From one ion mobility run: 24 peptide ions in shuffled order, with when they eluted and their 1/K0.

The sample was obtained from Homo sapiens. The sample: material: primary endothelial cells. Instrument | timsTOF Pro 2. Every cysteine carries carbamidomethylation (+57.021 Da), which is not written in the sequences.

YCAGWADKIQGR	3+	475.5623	18.8	0.792
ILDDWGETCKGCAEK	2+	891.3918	19.9	1.115
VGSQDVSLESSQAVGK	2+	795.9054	16.9	1.061
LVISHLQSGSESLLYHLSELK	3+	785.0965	52.2	1.056
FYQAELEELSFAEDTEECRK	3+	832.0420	44.1	1.069
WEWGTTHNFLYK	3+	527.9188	40.0	0.782
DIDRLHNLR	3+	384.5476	12.4	0.732
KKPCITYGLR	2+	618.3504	12.5	0.956
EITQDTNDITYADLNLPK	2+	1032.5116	41.5	1.193
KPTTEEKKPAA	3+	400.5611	5.3	0.768
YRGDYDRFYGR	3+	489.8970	13.2	0.799
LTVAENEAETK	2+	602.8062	11.0	0.915
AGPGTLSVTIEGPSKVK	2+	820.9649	26.4	1.156
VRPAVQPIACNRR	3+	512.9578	10.1	0.863
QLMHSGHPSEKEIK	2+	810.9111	7.2	1.086
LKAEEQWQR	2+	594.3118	10.5	0.933
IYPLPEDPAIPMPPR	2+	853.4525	50.5	1.101
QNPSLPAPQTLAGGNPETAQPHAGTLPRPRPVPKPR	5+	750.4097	27.4	1.043
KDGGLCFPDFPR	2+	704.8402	38.4	1.003
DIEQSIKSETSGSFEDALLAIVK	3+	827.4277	61.1	1.101
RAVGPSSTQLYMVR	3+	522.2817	23.2	0.857
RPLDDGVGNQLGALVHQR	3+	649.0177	32.1	0.959
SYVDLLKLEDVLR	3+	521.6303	57.2	0.842
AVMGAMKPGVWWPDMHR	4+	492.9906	43.1	0.809